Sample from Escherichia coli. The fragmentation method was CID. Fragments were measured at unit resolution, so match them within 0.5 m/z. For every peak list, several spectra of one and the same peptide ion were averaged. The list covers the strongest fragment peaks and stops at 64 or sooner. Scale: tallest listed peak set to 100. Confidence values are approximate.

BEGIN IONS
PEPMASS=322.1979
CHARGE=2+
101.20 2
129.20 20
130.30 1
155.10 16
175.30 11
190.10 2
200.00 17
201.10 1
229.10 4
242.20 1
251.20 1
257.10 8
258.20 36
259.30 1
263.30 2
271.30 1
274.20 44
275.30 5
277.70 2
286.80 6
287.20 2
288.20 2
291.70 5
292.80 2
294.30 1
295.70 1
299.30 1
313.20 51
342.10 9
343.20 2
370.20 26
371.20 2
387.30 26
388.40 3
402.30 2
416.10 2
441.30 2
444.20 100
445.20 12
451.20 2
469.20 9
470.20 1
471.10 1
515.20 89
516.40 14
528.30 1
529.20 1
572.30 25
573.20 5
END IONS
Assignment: AGAGLVR
Confidence: about even, 60%
Not ruled out: AGAGIVR (about even, 40%)
Mass alone cannot separate the I and L versions.
Fragment matches, assuming the first: 129.20 = b2, 175.30 = y1, 200.00 = b3, 229.10 = a4, 257.10 = b4, 258.20 = y5²⁺, 274.20 = y2, 286.80 = y6²⁺, 313.20 = prec-H2O²⁺, 342.10 = a5, 370.20 = b5, 371.20 = b5 13C, 387.30 = y3, 388.40 = y3 13C, 444.20 = y4, 445.20 = y4 13C, 469.20 = b6, 470.20 = b6 13C, 515.20 = y5, 572.30 = y6, 573.20 = y6 13C